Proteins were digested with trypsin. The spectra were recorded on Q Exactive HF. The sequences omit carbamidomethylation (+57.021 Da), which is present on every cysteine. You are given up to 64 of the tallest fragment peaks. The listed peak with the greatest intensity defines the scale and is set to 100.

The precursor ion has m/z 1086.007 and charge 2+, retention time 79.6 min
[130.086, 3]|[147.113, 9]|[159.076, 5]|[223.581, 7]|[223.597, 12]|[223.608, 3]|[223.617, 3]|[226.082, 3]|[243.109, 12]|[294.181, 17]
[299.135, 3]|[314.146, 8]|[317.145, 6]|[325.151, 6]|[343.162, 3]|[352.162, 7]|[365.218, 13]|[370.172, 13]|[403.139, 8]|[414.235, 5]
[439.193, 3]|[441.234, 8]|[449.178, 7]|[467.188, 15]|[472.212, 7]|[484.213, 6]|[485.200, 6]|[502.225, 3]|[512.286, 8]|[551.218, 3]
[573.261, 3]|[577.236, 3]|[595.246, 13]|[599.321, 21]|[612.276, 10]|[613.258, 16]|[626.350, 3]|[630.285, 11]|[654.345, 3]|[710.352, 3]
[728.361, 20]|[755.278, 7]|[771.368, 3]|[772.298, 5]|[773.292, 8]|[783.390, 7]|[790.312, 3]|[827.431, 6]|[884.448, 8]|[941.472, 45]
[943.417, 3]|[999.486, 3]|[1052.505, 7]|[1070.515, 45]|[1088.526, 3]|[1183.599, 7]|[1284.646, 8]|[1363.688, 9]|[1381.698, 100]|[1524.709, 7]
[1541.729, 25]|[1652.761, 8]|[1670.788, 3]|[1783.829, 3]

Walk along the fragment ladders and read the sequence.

The precursor at m/z 1086.007, charge 2+, has a neutral mass of 2169.999 Da.

y ions read from the C-terminal end; the starting point is water plus a proton (19.018):
y1 147.113: +128.095 = K
y2 294.181: +147.068 = F
y3 365.218: +71.037 = A
y4 512.286: +147.068 = F
y5 599.321: +87.035 = S
y6 728.361: +129.040 = E
y7 827.431: +99.070 = V
y8 884.448: +57.017 = G
y9 941.472: +57.024 = G
y10 1070.515: +129.043 = E
y11 1183.599: +113.084 = L/I
y12 1284.646: +101.047 = T
y13 1381.698: +97.052 = P
y14 1541.729: +160.031 = C(+57.02)
y16 1783.829: +242.100 = perhaps N + Q (order unknown)
Spacing between the final y ion and MH+: 387.18 = a gap that this step does not resolve

Reading from the N-terminal end, the b series starts at a proton (1.007):
b2 159.076: +158.069 = perhaps A + S, or G + T (order unknown)
b4 317.145: +158.069 = perhaps A + S, or G + T (order unknown)
b6 502.225: +185.080 = perhaps A + N, or G + Q (order unknown)
b7 630.285: +128.060 = Q
b8 790.312: +160.027 = C(+57.02)

b 317.145 plus y 1783.829 differs from the neutral mass plus two protons by 71.04 = A
b 502.225 plus y 1783.829 differs from the neutral mass plus two protons by 114.04 = N

The steps fix (158.069 Da)(158.069 Da)ANQCPTLEGGVESFAFK, where a mass stands for residues that they leave open. Read L as L or I.

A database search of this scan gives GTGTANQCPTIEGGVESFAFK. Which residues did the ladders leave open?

Gap 158.069 -> GT (158.069)
Gap 158.069 -> GT (158.069)
Calculated mass 2170.000 Da; observed 2169.999 Da.

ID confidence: near certain
Peak assignments: y1-NH3 (130.086); y1 (147.113); b2 (159.076); internal NQ (243.109); y2 (294.181); b4-H2O (299.135); internal ANQ (314.146); b4 (317.145); internal EGGV (343.162); y3 (365.218); b5-H2O (370.172); internal NQC (403.139); internal PTIE (441.234); b6-H2O (484.213); b6-NH3 (485.200); b6 (502.225); y4 (512.286); y5 (599.321); b7-H2O (612.276); b7-NH3 (613.258); b7 (630.285); y6-H2O (710.352); y6 (728.361); y14^2+ (771.368); b8-H2O (772.298); b8-NH3 (773.292); b8 (790.312); y7 (827.431); y8 (884.448); y9 (941.472); y10-H2O (1052.505); y10 (1070.515); y11 (1183.599); y12 (1284.646); y13-H2O (1363.688); y13 (1381.698); y14-NH3 (1524.709); y14 (1541.729); y15-NH3 (1652.761); y16 (1783.829)